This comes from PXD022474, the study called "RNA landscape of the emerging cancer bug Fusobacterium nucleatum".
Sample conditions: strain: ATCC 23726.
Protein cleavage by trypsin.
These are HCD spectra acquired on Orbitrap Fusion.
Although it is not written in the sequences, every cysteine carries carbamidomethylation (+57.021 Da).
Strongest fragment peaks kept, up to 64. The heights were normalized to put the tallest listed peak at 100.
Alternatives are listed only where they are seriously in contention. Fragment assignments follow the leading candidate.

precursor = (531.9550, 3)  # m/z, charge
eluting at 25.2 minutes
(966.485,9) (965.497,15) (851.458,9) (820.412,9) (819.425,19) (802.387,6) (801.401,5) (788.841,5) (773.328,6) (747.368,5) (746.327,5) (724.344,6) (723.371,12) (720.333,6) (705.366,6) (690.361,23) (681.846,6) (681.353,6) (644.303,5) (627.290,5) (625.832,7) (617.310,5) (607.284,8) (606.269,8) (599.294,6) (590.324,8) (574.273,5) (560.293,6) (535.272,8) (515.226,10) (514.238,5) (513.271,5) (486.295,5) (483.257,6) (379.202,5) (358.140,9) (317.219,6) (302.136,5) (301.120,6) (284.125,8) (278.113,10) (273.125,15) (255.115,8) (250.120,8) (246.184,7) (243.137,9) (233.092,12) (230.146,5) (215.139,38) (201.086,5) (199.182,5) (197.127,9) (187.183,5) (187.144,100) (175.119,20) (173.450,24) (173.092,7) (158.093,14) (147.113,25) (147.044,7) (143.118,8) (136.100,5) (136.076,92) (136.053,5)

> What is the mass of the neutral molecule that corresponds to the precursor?
The neutral mass is 1592.843 Da, from (m/z − 1.00728) × 3.

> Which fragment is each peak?
y1 at 147.113, y2 at 246.184, y3 at 317.219, y5 at 560.293, y6 at 723.371, y7 at 851.458, y8 at 965.497, y8 2+ at 483.257, y10 2+ at 590.324, y11 2+ at 625.832, y12 2+ at 690.361, b2 at 215.139, y6-H2O at 705.366, y12-H2O 2+ at 681.353, y12-NH3 2+ at 681.846, b2-H2O at 197.127, a2 at 187.144, AT internal at 173.092, EA internal at 201.086, YN-CO internal at 250.120, YN internal at 278.113, EAT-H2O internal at 284.125, EAT internal at 302.136, immonium Y at 136.076

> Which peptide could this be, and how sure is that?
TLEATLNKYNEAVK, probability 99%

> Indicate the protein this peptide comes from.
Urocanate reductase (HMPREF0397_1462, D5RE27), residues 465 to 478.

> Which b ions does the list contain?
b2.